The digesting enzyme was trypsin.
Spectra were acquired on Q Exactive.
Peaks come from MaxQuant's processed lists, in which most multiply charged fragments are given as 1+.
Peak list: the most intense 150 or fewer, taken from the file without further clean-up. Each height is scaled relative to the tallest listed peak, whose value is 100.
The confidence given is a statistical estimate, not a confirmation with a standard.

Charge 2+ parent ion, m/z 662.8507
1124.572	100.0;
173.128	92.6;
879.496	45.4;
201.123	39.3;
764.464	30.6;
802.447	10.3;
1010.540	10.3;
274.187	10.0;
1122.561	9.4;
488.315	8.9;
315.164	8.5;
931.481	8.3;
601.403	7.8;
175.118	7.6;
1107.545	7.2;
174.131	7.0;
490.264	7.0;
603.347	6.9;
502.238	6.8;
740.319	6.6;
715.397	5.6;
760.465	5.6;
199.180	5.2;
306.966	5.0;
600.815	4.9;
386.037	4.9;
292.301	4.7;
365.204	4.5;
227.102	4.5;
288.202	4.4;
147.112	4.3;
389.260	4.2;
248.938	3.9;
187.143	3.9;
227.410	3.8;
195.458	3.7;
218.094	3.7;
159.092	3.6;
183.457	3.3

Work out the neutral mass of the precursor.
It comes to 1323.687 Da, via (m/z − 1.00728) × 2.

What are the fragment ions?
| m/z | ion |
|---|---|
| 1124.572 | y9 |
| 173.128 | a2 |
| 879.496 | y7 |
| 201.123 | b2 |
| 764.464 | y6 |
| 1010.540 | y8 |
| 488.315 | y4 |
| 315.164 | b3 |
| 601.403 | y5 |
| 175.118 | y1 |
| 1107.545 | y9-NH3 |
| 174.131 | a2 isotope |
| 288.202 | y2 |

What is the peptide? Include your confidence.
TVNMDYLSLLR [99%]